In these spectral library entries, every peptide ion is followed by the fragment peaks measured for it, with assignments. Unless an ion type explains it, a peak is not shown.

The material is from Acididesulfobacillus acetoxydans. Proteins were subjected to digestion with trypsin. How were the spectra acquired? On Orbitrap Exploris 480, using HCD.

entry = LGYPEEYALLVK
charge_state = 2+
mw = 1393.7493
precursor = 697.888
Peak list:
129.10 12 <y1-H2O>
136.08 100 <immonium Y>
147.11 8 <y1>
171.11 7 <b2>
246.18 5 <y2>
334.18 4 <b3>
356.15 7 <internal-PEE>
519.21 4 <internal-YPEE>
522.30 4 <y9-H2O++>
531.30 69 <y9++>
612.83 9 <y10++>
703.33 13 <internal-PEEYAL>
706.45 7 <y6>
835.50 15 <y7>
964.54 17 <y8>
1061.59 54 <y9>
1281.68 5 <y11>
Assignment confidence: 99%